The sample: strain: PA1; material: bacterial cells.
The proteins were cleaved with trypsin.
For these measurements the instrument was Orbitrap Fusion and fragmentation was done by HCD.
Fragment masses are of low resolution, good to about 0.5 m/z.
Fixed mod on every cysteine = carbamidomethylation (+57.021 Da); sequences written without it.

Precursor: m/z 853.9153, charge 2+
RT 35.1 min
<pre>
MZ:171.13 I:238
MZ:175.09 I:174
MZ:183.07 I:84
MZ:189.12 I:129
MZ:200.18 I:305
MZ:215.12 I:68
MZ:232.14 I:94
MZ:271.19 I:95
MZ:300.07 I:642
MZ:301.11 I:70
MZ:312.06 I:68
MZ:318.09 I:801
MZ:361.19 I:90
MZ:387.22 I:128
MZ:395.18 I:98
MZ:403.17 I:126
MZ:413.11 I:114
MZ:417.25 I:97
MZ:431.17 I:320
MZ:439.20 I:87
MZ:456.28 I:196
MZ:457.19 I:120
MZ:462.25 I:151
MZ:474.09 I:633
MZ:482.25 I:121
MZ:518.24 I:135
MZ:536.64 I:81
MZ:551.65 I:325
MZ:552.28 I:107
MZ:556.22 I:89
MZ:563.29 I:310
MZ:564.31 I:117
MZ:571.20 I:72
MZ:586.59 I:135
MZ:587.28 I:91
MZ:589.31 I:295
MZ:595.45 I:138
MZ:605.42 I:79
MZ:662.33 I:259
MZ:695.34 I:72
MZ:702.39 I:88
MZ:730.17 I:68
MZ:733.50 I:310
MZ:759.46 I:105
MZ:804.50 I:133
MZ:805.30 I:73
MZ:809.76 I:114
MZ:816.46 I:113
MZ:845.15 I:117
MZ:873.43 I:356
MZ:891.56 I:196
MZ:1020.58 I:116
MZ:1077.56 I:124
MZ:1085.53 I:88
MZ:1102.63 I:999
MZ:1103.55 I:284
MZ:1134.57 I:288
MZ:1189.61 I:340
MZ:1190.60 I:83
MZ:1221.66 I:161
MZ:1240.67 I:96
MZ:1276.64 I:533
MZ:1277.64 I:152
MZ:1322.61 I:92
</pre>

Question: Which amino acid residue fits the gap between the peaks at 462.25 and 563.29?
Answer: The gap equals 101.04 and corresponds to threonine (T), which has a residue mass of 101.05.

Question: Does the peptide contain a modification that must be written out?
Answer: None.

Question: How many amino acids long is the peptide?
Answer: It has 17 residues.

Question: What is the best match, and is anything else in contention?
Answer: STEISSPNSAAVTTADR (99%)

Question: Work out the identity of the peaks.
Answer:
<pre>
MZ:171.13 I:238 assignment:b2-H2O
MZ:175.09 I:174 assignment:y1
MZ:183.07 I:84 assignment:?
MZ:189.12 I:129 assignment:b2
MZ:200.18 I:305 assignment:?
MZ:215.12 I:68 assignment:?
MZ:232.14 I:94 assignment:?
MZ:271.19 I:95 assignment:?
MZ:300.07 I:642 assignment:b3-H2O
MZ:301.11 I:70 assignment:?
MZ:312.06 I:68 assignment:?
MZ:318.09 I:801 assignment:b3
MZ:361.19 I:90 assignment:y3
MZ:387.22 I:128 assignment:?
MZ:395.18 I:98 assignment:?
MZ:403.17 I:126 assignment:a4 or y8²⁺
MZ:413.11 I:114 assignment:?
MZ:417.25 I:97 assignment:?
MZ:431.17 I:320 assignment:b4
MZ:439.20 I:87 assignment:?
MZ:456.28 I:196 assignment:?
MZ:457.19 I:120 assignment:?
MZ:462.25 I:151 assignment:y4
MZ:474.09 I:633 assignment:?
MZ:482.25 I:121 assignment:?
MZ:518.24 I:135 assignment:b5
MZ:536.64 I:81 assignment:?
MZ:551.65 I:325 assignment:y11²⁺
MZ:552.28 I:107 assignment:?
MZ:556.22 I:89 assignment:?
MZ:563.29 I:310 assignment:y5
MZ:564.31 I:117 assignment:y5 isotope
MZ:571.20 I:72 assignment:?
MZ:586.59 I:135 assignment:?
MZ:587.28 I:91 assignment:b6-H2O
MZ:589.31 I:295 assignment:?
MZ:595.45 I:138 assignment:y12²⁺
MZ:605.42 I:79 assignment:b6
MZ:662.33 I:259 assignment:y6
MZ:695.34 I:72 assignment:y14²⁺
MZ:702.39 I:88 assignment:b7
MZ:730.17 I:68 assignment:?
MZ:733.50 I:310 assignment:y7
MZ:759.46 I:105 assignment:?
MZ:804.50 I:133 assignment:y8
MZ:805.30 I:73 assignment:?
MZ:809.76 I:114 assignment:?
MZ:816.46 I:113 assignment:b8
MZ:845.15 I:117 assignment:p-H2O²⁺
MZ:873.43 I:356 assignment:?
MZ:891.56 I:196 assignment:y9
MZ:1020.58 I:116 assignment:?
MZ:1077.56 I:124 assignment:?
MZ:1085.53 I:88 assignment:y11-NH3
MZ:1102.63 I:999 assignment:y11
MZ:1103.55 I:284 assignment:y11 isotope
MZ:1134.57 I:288 assignment:?
MZ:1189.61 I:340 assignment:y12
MZ:1190.60 I:83 assignment:y12 isotope
MZ:1221.66 I:161 assignment:?
MZ:1240.67 I:96 assignment:?
MZ:1276.64 I:533 assignment:y13
MZ:1277.64 I:152 assignment:y13 isotope
MZ:1322.61 I:92 assignment:?
</pre>

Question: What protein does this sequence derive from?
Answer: Capsule biosynthesis protein (KEC54_04065, A0AAX3WL75), residues 2 to 18; the same sequence is also encoded elsewhere (other genes: 2).

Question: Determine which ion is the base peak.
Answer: For m/z 1102.63, the assignment is y11: the last 11 residues (PNSAAVTTADR), charge 1+.

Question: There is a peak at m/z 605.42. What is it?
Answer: The ion observed at m/z 605.42 is b6. It represents the first 6 residues (STEISS), charge 1+.